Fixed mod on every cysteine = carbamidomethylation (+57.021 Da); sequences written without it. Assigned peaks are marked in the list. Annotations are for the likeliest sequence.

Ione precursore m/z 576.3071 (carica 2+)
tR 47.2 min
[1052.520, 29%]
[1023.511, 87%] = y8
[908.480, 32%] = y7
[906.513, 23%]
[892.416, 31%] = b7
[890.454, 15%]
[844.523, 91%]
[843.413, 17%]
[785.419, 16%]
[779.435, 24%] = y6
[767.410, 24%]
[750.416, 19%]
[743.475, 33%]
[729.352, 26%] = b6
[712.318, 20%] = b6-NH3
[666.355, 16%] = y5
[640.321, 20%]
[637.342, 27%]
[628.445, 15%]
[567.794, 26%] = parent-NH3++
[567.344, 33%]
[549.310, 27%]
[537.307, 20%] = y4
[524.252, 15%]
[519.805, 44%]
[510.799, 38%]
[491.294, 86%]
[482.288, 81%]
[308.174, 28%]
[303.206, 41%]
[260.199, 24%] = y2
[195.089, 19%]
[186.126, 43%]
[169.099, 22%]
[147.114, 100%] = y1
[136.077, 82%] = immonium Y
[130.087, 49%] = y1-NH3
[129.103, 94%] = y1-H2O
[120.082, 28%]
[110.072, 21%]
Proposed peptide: KDELENYLK [99%]
PTMs: none | Chemical formula: C51H82N12O18 | Theoretical neutral mass: 1150.5870 Da | Precursor error: +11.0 ppm | Share of listed intensity explained: 42% | Bonds covered: 8 of 8 | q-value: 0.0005 | Precursor neutral mass: 1150.600 Da

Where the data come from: Digestion was done with trypsin. For these measurements the instrument was Orbitrap Fusion Lumos and fragmentation was done by HCD.